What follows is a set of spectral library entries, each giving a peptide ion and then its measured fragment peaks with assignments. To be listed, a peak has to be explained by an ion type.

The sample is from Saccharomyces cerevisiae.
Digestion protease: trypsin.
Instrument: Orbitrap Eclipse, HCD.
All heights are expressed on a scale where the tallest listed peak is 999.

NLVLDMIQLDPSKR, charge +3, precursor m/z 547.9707
* 175.12,92 y1
* 185.16,174 internal-LV-CO
* 200.14,999 a2
* 213.16,72 internal-LV
* 228.13,320 b2
* 229.12,55 internal-LD
* 242.15,52 internal-IQ
* 244.15,55 y4++
* 327.20,213 b3
* 328.19,181 internal-VLD
* 360.16,198 internal-LDM
* 413.73,72 y7-NH3++
* 459.23,97 internal-VLDM
* 473.24,64 internal-LDMI
* 478.78,84 y8++
* 487.30,781 y4
* 544.30,172 y9++
* 601.82,281 y10++
* 602.32,400 y5
* 658.36,460 y11++
* 707.89,504 y12++
* 715.41,292 y6
* 826.45,96 y7-NH3
* 843.47,613 y7
* 956.56,198 y8
* 1202.63,108 y10
* 1203.63,114 y10 isotope
Match probability: 99%

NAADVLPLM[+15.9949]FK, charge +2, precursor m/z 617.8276
* 158.09,361 a2
* 186.09,422 b2
* 240.10,116 b3-NH3
* 257.12,193 b3
* 286.14,115 internal-ADV
* 358.18,117 internal-PLM[+15.9949]
* 372.15,268 b4
* 441.22,150 y3
* 587.35,349 y5-CH4SO
* 651.35,999 y5
* 764.44,499 y6
* 863.50,216 y7
* 914.53,203 y8-CH4SO
* 978.53,476 y8
* 985.57,201 y9-CH4SO
* 1049.57,444 y9
Match probability: 99%

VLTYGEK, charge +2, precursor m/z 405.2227
* 185.16,616 a2
* 187.07,26 internal-GE
* 213.16,111 b2
* 215.14,38 internal-LT
* 221.09,23 internal-YG
* 237.12,180 internal-TY-CO
* 258.14,76 y2-H2O
* 265.12,98 internal-TY
* 276.15,79 y2
* 290.14,20 y5-H2O++
* 315.17,31 y3-H2O
* 322.14,101 internal-TYG
* 333.18,448 y3
* 346.68,30 y6-H2O++
* 350.14,40 internal-YGE
* 451.18,60 internal-TYGE
* 496.24,265 y4
* 579.28,45 y5-H2O
* 597.29,999 y5
* 692.36,139 y6-H2O
* 710.37,433 y6
Match probability: 99%